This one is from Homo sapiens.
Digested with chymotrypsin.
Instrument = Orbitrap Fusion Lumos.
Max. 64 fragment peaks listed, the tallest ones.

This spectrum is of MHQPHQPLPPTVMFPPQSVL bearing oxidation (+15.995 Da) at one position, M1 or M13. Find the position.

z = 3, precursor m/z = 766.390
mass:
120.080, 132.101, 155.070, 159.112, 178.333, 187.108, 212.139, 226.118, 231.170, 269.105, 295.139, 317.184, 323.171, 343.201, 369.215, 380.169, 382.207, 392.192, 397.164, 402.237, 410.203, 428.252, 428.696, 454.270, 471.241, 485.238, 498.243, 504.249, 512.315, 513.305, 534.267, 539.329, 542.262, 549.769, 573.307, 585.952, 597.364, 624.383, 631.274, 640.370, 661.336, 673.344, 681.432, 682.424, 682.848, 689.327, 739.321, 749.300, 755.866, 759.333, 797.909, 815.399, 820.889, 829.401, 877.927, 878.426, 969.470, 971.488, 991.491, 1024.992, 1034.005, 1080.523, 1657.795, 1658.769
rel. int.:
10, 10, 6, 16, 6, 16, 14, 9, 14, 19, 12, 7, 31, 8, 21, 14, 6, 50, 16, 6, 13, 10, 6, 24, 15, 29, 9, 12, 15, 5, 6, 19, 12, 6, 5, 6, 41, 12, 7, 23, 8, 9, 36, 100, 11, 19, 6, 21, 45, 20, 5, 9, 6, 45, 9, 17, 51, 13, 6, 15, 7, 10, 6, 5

Site assignment: M13 (MHQPHQPLPPTVM(+15.99)FPPQSVL). The observation of b8++ at 485.238, b6 at 759.333 and b8 at 969.470 is consistent with M13 and inconsistent with M1.

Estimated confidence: high, 99%
Fragment matches:
b8 969.470
b14++ 829.401
b13++ 755.866
int PPQ 323.171
b8++ 485.238
y6 640.370
b6 759.333
int PPTVM(+15.99)F 689.327
b2 269.105
b15++ isotope 878.426
b3 397.164
b18-H2O++ 1024.992
b6++ 380.169
y2 231.170
int PPQS 410.203
int PPTVM(+15.99) 542.262
immonium F 120.080
y1 132.101
y4-H2O 428.252
b12-H2O++ 673.344
b15++ 877.927
b18++ 1034.005
b5 631.274
b7++ 428.696
b14 1657.795
b14-NH3++ 820.889